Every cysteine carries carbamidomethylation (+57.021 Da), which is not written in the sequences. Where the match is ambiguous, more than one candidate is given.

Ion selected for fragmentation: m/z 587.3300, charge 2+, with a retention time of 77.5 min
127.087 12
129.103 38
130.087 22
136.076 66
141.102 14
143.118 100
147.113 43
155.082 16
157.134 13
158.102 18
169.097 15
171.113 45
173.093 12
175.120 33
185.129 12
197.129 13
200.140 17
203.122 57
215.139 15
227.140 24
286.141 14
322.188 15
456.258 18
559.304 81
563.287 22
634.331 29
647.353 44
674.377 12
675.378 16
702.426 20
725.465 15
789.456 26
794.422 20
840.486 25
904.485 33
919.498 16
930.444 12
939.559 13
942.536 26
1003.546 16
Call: GIVDSPVM(ox)IVK [99%]
Mods: oxidation on M8 | Calculated monoisotopic mass: 1172.6475 Da | Precursor error: -1.7 ppm | Protein match: phytanoyl-CoA dioxygenase (692832, Q2F666) | Taxon: Bombyx mori | Observed mass: 1172.645 Da
Matched peaks: 143.12 a2, 171.11 b2, 147.11 y1, 129.10 y1-H2O, 904.49 y8, 789.46 y7, 840.49 y8-CH4SO, 130.09 y1-NH3, 702.43 y6, 1003.55 y9, 939.56 y9-CH4SO

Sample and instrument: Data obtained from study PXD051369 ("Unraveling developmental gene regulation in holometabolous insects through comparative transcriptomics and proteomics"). The analysed material came from Bombyx mori. enzyme=trypsin. Instrument: Orbitrap Exploris 480; fragmentation: HCD.